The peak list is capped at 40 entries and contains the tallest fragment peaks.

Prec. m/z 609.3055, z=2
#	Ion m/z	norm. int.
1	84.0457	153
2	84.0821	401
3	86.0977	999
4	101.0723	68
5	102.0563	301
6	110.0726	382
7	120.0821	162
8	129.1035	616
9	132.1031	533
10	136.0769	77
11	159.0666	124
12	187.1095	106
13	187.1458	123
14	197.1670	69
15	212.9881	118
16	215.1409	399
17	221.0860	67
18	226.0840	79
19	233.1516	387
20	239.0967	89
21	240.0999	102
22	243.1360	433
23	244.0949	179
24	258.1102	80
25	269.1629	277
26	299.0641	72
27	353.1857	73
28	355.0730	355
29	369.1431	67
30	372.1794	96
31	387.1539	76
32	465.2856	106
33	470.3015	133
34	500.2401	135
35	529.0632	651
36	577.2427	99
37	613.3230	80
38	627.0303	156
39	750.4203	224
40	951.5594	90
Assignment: LEEQLENETL
Estimated confidence: confident
Theoretical neutral mass: 1216.5823 Da
Precursor mass error: +11.6 ppm
Share of listed intensity explained: 43%
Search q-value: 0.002
Protein match: Shootin-1 (SHTN1, A0MZ66)
Protein's organism: Homo sapiens
Observed mass: 1216.596 Da
Explained peaks:
mz,ion
84.0457,Imm-E-H2O
86.0977,Imm-L/I
101.0723,Imm-Q
102.0563,Imm-E
132.1031,y1
215.1409,a2
233.1516,y2
243.1360,b2
369.1431,internal EEQ-H2O
372.1794,b3
387.1539,internal EEQ
500.2401,b4
613.3230,b5

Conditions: Source organism: Homo sapiens. Recorded for this sample: strain: HAP1; material: cultured cells; extract: HLA class I immunopeptides (W6/32 immunoprecipitation). Protease digestion: not performed. Mass spectrometer Q Exactive HF, fragmentation HCD.